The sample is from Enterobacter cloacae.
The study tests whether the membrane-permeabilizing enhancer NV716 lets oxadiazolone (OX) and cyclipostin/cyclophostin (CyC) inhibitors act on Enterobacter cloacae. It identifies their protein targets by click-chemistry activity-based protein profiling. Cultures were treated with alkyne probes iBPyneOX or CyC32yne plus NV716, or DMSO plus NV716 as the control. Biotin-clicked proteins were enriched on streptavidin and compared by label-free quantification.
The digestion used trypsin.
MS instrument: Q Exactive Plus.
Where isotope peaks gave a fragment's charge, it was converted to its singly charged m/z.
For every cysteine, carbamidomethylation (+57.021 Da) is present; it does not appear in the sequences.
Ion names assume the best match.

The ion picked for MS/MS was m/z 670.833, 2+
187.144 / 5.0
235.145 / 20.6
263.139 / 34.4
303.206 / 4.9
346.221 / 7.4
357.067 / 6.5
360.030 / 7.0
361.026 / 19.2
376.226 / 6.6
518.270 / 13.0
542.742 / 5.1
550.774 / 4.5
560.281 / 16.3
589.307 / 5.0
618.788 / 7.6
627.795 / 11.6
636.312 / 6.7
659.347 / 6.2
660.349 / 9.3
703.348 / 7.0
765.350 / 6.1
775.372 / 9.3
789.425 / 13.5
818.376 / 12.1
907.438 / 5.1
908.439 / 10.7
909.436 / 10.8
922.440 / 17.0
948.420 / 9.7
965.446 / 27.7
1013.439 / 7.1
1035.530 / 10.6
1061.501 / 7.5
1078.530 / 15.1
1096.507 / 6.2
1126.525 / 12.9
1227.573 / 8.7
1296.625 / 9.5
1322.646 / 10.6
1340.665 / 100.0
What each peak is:
  346.221 y(2)+ +K(+43.01)R
  518.270 y(4)+ +GD
  589.307 y(5)+ +A
  703.348 y(6)+ +N
  818.376 y(7)+ +D
  965.446 y(8)+ +F
  1078.530 y(9)+ +I
  263.139 b(2)+ +VY
  376.226 b(3)+ +I
  948.420 y(8)-NH3+
  1061.501 y(9)-NH3+
  235.145 a(2)+
  1340.665 p+
Top candidate: VYIFDNAGDK(+43.01)R
Match probability: 90%
Share of listed intensity explained: 52%
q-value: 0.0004